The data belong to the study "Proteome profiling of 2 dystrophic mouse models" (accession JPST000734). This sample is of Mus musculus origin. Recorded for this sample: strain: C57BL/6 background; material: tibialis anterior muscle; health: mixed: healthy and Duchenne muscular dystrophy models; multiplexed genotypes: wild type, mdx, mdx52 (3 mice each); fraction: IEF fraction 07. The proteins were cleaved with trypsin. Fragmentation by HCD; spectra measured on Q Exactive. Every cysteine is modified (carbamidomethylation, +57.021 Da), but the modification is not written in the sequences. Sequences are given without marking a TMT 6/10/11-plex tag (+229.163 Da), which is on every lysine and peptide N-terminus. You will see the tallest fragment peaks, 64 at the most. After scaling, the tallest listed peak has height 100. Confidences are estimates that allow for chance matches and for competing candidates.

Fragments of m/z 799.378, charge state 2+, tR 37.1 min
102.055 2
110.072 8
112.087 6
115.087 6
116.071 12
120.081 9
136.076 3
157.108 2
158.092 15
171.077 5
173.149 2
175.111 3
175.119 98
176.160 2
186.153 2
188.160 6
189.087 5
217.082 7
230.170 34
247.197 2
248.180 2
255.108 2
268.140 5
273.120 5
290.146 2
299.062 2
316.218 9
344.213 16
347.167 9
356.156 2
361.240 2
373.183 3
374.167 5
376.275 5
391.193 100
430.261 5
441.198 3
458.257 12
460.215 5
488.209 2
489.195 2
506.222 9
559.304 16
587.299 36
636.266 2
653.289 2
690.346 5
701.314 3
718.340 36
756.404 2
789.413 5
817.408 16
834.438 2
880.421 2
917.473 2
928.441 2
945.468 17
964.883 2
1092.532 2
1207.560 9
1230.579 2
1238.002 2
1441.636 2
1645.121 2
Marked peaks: 391.193 -> y(3), 175.119 -> y(1), 718.340 -> b(4), 587.299 -> b(3), 230.170 -> whole tag, 945.468 -> b(6), 344.213 -> b(1), 817.408 -> b(5), 559.304 -> a(3), 158.092 -> y(1)-NH3, 458.257 -> b(2), 506.222 -> y(4), 316.218 -> a(1), 1207.560 -> b(8), 120.081 -> imm(F), 217.082 -> int(N(+0.98)T), 112.087 -> imm(R-NH3), 273.120 -> y(2)-NH3, 430.261 -> a(2), 690.346 -> a(4), 374.167 -> y(3)-NH3, 189.087 -> int(N(+0.98)T-CO), 789.413 -> a(5), 373.183 -> y(3)-H2O, 701.314 -> b(4)-NH3, 928.441 -> b(6)-NH3, 489.195 -> y(4)-NH3, 653.289 -> y(5), 290.146 -> y(2), 488.209 -> y(4)-H2O, 157.108 -> y(1)-H2O, 1092.532 -> b(7), 102.055 -> imm(E), 917.473 -> a(6), 880.421 -> y(7), 636.266 -> y(5)-NH3
Suggested sequence: NNEMVQFN(+0.98)TDR (0.99)
Chemical formula: C63[13C]4H105N18[15N]O24S | Calculated mass: 1596.7405 Da | Order not fixed by the main ion series: none